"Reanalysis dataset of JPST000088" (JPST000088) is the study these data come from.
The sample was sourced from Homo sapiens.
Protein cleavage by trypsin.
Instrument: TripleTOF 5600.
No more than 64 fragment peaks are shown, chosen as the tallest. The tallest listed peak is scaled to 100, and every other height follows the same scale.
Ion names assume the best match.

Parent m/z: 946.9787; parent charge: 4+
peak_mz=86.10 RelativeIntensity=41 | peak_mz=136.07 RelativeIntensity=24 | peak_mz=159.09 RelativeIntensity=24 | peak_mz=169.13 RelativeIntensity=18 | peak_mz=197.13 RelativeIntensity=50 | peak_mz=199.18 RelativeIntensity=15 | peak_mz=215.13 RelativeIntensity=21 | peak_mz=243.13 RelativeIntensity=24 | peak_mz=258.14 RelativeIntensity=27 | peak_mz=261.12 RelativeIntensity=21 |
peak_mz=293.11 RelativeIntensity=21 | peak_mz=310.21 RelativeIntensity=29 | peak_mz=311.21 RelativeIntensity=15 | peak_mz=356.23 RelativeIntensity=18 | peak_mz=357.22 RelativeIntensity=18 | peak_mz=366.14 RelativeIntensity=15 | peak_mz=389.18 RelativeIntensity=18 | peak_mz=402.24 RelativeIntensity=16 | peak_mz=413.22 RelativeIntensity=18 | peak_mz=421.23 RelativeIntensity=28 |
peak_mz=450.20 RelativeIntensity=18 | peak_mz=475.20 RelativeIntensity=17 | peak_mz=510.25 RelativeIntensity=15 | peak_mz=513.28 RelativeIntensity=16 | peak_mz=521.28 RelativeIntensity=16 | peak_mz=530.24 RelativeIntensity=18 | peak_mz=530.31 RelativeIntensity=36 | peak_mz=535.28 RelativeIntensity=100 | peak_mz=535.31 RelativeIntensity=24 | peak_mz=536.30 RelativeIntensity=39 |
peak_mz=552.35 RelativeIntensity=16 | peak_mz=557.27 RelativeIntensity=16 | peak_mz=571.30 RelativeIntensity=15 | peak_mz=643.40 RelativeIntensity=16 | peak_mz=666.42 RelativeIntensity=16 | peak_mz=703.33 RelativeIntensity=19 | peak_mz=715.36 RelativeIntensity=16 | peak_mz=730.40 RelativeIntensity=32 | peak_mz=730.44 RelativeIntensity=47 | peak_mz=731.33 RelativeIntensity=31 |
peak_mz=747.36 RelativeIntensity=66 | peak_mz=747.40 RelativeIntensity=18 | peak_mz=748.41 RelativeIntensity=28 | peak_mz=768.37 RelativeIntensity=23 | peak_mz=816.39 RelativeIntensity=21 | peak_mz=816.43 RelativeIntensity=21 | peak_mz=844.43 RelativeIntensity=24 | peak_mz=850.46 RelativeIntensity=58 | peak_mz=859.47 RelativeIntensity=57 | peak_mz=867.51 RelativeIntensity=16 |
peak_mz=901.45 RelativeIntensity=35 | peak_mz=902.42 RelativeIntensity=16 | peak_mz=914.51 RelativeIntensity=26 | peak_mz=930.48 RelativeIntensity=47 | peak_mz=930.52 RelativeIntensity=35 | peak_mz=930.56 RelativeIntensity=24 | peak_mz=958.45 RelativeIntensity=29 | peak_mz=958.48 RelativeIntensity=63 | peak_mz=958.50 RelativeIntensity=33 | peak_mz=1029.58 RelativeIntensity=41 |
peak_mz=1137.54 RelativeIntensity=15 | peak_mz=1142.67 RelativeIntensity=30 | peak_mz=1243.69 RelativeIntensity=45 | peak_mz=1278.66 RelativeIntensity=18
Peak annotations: 86.10 = immonium L/I; 159.09 = immonium W; 402.24 = y3; 413.22 = b3; 421.23 = y7-H2O^2+; 513.28 = y4-NH3; 530.31 = y4; 571.30 = b5; 643.40 = y5; 703.33 = a6; 731.33 = b6; 844.43 = b7; 859.47 = y7; 901.45 = b8; 930.52 = y8; 958.45 = b9; 1029.58 = y9; 1142.67 = y10; 1243.69 = y11
First choice: RQQSAC(cam)IGGPPNAC(cam)LDQLQNWFTIVAESLQQVR - fairly confident, 90%
Calculated mass: 3783.8573 Da
Error: +7.5 ppm
Share of listed intensity explained: 31%
Bond coverage: 14 of 32
Source protein: Signal transducer and activator of transcription 1-alpha/beta (STAT1, P42224)
Taxon: Homo sapiens
Neutral mass: 3783.886 Da